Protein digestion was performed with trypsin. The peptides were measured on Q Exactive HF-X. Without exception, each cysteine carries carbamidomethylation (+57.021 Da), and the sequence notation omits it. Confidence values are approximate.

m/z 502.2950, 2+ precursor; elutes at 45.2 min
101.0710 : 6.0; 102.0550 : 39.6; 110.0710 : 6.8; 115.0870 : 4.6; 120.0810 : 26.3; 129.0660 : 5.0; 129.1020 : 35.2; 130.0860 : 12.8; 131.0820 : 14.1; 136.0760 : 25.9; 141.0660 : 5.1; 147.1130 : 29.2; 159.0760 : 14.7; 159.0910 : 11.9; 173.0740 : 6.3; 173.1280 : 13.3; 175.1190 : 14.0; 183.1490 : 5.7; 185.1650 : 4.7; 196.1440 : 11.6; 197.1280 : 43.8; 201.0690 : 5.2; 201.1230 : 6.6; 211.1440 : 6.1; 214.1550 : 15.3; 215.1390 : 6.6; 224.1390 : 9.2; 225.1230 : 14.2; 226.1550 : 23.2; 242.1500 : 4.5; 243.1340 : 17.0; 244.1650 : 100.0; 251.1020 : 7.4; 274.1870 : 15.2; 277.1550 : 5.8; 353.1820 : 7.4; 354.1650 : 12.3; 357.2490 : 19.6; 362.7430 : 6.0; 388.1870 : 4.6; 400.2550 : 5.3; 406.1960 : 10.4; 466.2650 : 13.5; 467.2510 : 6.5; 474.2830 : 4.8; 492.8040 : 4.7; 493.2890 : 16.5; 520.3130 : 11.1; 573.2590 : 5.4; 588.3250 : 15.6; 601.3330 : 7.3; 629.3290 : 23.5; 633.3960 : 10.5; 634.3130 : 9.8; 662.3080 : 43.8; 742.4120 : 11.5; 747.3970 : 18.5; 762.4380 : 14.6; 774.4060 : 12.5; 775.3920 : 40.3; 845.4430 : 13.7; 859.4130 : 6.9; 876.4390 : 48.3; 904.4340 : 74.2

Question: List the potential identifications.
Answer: QLELYLPK
Confidence in the match: 99%

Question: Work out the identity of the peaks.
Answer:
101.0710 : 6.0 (a1); 102.0550 : 39.6 (immonium E); 110.0710 : 6.8 (none); 115.0870 : 4.6 (none); 120.0810 : 26.3 (none); 129.0660 : 5.0 (none); 129.1020 : 35.2 (y1-H2O); 130.0860 : 12.8 (y1-NH3); 131.0820 : 14.1 (none); 136.0760 : 25.9 (immonium Y); 141.0660 : 5.1 (none); 147.1130 : 29.2 (y1); 159.0760 : 14.7 (none); 159.0910 : 11.9 (none); 173.0740 : 6.3 (none); 173.1280 : 13.3 (none); 175.1190 : 14.0 (none); 183.1490 : 5.7 (none); 185.1650 : 4.7 (none); 196.1440 : 11.6 (none); 197.1280 : 43.8 (none); 201.0690 : 5.2 (none); 201.1230 : 6.6 (none); 211.1440 : 6.1 (none); 214.1550 : 15.3 (a2); 215.1390 : 6.6 (none); 224.1390 : 9.2 (b2-H2O); 225.1230 : 14.2 (b2-NH3); 226.1550 : 23.2 (y2-H2O); 242.1500 : 4.5 (b2); 243.1340 : 17.0 (none); 244.1650 : 100.0 (y2); 251.1020 : 7.4 (none); 274.1870 : 15.2 (none); 277.1550 : 5.8 (none); 353.1820 : 7.4 (b3-H2O); 354.1650 : 12.3 (b3-NH3); 357.2490 : 19.6 (y3); 362.7430 : 6.0 (none); 388.1870 : 4.6 (ELY-H2O internal); 400.2550 : 5.3 (none); 406.1960 : 10.4 (ELY internal); 466.2650 : 13.5 (b4-H2O); 467.2510 : 6.5 (b4-NH3); 474.2830 : 4.8 (none); 492.8040 : 4.7 (none); 493.2890 : 16.5 (parent-H2O^2); 520.3130 : 11.1 (y4); 573.2590 : 5.4 (none); 588.3250 : 15.6 (none); 601.3330 : 7.3 (none); 629.3290 : 23.5 (b5-H2O); 633.3960 : 10.5 (y5); 634.3130 : 9.8 (none); 662.3080 : 43.8 (none); 742.4120 : 11.5 (b6-H2O); 747.3970 : 18.5 (none); 762.4380 : 14.6 (y6); 774.4060 : 12.5 (none); 775.3920 : 40.3 (none); 845.4430 : 13.7 (none); 859.4130 : 6.9 (none); 876.4390 : 48.3 (none); 904.4340 : 74.2 (none)